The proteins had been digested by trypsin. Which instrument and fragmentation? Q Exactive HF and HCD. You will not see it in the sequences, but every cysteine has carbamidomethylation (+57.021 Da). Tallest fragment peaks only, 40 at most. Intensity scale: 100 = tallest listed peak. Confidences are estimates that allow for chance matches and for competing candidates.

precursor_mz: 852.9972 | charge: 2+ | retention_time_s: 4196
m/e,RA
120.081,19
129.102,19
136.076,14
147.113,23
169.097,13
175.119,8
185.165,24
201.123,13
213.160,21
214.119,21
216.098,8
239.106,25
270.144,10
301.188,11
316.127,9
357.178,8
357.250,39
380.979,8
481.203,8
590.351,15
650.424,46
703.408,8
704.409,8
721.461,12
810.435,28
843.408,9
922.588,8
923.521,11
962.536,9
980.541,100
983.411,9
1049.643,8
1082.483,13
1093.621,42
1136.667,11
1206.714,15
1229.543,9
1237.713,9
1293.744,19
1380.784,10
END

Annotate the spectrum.
y_1+ (147.11) | y_3+ (357.25) | y_6+ (650.42) | y_7+ (721.46) | y_10+ (1049.64) | y_11+ (1136.67) | y_12+ (1237.71) | y_14++ (703.41) | b_2+ (213.16) | y_1-H2O+ (129.10) | a_2+ (185.17) | int PAT (270.14) | int SPAT (357.18)

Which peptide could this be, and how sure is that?
- LVSPATSQSIAPPVPLK (0.99)

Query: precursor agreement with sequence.
Against the calculated m/z of 852.9984, the error is -1.4 ppm.

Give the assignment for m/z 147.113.
At m/z 147.113 the ion is y_1+, which denotes the last residue (K), charge 1+.

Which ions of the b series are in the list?
b2.

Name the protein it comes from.
Mitotic checkpoint serine/threonine-protein kinase BUB1 (BUB1, O43683), residues 373 to 389.